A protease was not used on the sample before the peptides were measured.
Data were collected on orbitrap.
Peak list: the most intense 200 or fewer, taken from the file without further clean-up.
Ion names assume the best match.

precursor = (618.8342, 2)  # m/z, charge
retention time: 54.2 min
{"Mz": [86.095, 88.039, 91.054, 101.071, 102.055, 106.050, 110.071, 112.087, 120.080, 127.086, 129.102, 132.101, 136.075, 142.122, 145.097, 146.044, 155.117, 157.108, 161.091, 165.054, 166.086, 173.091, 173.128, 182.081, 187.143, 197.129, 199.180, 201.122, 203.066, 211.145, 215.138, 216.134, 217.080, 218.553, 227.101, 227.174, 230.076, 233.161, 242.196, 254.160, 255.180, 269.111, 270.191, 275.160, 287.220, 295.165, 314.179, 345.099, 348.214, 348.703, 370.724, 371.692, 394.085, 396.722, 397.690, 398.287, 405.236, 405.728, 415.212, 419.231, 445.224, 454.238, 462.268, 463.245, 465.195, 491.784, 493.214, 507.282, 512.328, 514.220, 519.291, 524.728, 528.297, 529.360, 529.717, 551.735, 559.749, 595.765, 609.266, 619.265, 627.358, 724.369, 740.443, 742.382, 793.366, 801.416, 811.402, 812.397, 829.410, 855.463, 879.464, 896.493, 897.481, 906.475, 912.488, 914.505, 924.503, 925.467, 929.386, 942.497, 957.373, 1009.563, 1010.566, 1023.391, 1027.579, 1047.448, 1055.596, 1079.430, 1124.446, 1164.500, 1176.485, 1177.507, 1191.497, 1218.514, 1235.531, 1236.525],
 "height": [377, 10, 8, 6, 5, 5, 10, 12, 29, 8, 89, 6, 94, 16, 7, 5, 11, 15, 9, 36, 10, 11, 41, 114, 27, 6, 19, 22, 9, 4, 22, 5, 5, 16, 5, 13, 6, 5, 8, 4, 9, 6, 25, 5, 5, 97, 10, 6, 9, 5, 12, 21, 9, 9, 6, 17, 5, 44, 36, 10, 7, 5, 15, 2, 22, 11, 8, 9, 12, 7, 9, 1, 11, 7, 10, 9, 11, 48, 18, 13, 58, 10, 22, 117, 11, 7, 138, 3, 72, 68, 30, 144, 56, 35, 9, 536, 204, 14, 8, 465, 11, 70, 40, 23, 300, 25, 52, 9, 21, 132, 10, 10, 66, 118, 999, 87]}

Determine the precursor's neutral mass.
Take the m/z, subtract 1.00728, multiply what remains by 2, and you get 1235.654 Da.

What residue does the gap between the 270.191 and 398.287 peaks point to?
The two peaks differ by 128.096; this matches lysine (K), residue mass 128.095.

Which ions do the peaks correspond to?
182.081: y1, 295.165: y2, 270.191: b2, 398.287: b3, 512.328: b4, 627.358: b5, 314.179: b5²⁺, 742.382: b6, 371.692: b6²⁺, 829.410: b7, 415.212: b7²⁺, 942.497: b8, 1055.596: b9, 528.297: b9²⁺, 724.369: b6-H2O, 811.402: b7-H2O, 924.503: b8-H2O, 925.467: b8-NH3, 463.245: b8-NH3²⁺, 519.291: b9-H2O²⁺, 242.196: a2, 801.416: a7, 914.505: a8, 86.095: immonium L/I, 88.039: immonium D, 112.087: immonium R-NH3, 136.075: immonium Y

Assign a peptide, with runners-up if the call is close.
RLKNDDSLLY
Confidence: 99%

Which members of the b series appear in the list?
b2, b3, b4, b5, b6, b7, b8 and b9.

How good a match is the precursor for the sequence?
A theoretical m/z of 618.8328 puts the error at +2.3 ppm.

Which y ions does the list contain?
y1 and y2.